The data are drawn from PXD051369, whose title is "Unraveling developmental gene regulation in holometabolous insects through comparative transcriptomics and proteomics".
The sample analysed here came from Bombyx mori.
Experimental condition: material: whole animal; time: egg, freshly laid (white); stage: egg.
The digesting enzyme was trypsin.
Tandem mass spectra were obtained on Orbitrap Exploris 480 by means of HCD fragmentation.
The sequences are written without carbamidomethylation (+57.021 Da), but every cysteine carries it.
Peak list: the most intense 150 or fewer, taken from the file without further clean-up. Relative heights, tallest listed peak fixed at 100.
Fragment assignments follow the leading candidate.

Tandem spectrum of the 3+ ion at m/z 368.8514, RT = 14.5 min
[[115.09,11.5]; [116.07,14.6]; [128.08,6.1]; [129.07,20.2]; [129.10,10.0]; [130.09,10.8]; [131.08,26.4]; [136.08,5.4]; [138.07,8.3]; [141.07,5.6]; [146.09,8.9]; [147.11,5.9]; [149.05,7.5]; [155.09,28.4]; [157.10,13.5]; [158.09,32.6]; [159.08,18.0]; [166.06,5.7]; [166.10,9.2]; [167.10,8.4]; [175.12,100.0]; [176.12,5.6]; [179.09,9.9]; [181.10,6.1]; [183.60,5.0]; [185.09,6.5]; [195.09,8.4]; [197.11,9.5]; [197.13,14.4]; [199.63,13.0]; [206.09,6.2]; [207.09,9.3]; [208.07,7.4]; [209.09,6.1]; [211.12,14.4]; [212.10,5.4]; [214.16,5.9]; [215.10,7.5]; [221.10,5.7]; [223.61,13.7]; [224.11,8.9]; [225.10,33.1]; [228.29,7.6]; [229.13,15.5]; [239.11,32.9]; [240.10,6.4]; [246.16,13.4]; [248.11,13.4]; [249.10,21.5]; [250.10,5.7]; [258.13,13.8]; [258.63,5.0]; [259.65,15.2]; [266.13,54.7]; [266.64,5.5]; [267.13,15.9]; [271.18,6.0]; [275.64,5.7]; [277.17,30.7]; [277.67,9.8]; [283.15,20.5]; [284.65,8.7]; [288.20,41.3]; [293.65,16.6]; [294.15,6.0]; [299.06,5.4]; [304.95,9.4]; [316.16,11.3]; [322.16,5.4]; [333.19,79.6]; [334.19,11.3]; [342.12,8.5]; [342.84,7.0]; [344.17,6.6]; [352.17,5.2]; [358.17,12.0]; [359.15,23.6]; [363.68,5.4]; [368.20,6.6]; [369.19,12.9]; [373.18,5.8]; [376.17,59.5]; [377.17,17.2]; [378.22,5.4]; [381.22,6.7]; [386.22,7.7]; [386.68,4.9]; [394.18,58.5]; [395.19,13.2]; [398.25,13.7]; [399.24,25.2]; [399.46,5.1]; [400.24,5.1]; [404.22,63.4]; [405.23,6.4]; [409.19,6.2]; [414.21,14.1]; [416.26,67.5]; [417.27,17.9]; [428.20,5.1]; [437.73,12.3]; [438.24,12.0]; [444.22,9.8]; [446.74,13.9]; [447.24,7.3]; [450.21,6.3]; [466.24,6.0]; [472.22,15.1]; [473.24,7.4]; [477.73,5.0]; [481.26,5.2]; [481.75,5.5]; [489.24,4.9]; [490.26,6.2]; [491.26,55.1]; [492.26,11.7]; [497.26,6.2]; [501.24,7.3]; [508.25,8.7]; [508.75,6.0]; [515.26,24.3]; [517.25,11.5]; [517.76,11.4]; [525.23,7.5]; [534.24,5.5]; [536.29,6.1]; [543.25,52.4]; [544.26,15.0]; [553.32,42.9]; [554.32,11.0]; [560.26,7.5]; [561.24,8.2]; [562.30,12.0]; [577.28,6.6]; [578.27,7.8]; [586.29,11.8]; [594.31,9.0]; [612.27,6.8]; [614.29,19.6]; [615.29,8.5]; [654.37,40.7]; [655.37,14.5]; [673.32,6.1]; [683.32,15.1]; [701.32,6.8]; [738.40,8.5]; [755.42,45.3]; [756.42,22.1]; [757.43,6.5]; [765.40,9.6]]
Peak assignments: y1 = 175.12, y2 = 246.16, y3 = 333.19, y3(2+) = 167.10, y4 = 404.22, y5 = 491.26, y6 = 562.30, y10(2+) = 517.25, b2 = 129.07, b4 = 414.21, b5 = 543.25, b6 = 614.29, b7 = 701.32, y1-NH3 = 158.09, y2-NH3 = 229.13, y3-NH3 = 316.16, y4-H2O = 386.22, y7-H2O = 673.32, y10-H2O(2+) = 508.25, b7-H2O = 683.32, a5 = 515.26, a6 = 586.29, internal GREE = 472.22, y1 isotope = 176.12, y3 isotope = 334.19, y4 isotope = 405.23, y5 isotope = 492.26, y10-H2O(2+) isotope = 508.75, y10(2+) isotope = 517.76, b5 isotope = 544.26, b6 isotope = 615.29
Best match: AGREEASASAR
Certainty: firm, 99%
Formula: C42H73N17O18; Mass error: +0.4 ppm; Bonds covered: 9 of 10; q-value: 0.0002; Neutral mass: 1103.532 Da